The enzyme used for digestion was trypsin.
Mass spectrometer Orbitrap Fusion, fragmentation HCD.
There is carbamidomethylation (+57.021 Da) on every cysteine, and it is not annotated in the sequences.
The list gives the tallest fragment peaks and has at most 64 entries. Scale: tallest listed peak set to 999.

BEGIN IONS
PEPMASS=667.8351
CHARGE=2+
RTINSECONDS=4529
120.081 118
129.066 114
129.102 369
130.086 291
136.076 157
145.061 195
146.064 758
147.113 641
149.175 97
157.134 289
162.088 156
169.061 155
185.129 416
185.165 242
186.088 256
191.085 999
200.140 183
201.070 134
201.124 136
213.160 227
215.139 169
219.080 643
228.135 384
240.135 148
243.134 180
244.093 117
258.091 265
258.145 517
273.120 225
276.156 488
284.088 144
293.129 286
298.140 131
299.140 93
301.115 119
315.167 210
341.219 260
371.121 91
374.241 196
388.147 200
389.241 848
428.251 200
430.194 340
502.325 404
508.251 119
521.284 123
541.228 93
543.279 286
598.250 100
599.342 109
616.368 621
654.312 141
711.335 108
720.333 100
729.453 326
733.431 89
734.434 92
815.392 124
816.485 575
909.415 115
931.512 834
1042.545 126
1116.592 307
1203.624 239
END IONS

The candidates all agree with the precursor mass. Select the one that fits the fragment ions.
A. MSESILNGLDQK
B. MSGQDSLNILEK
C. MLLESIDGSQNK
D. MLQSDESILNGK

B
The b and y ion matches total 4 for A, 11 for B, 2 for C and 2 for D.

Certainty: 99%
Ion assignments: 147.113 (y1); 276.156 (y2); 389.241 (y3); 502.325 (y4); 616.368 (y5); 729.453 (y6); 816.485 (y7); 931.512 (y8); 1116.592 (y10); 1203.624 (y11); 219.080 (b2); 129.102 (y1-H2O); 130.086 (y1-NH3); 258.145 (y2-H2O); 599.342 (y5-NH3); 1042.545 (y9-NH3); 521.284 (y9-H2O^2+); 201.070 (b2-H2O); 258.091 (b3-H2O); 191.085 (a2); 145.061 (SG internal); 186.088 (GQ internal); 200.140 (LN-CO internal); 201.124 (SL internal); 215.139 (LE-CO internal); 228.135 (LN internal); 243.134 (LE internal); 244.093 (QD internal); 273.120 (SGQ internal); 301.115 (GQD internal); 315.167 (SLN internal); 341.219 (LNI internal); 388.147 (SGQD internal); 428.251 (SLNI internal); 430.194 (DSLN internal)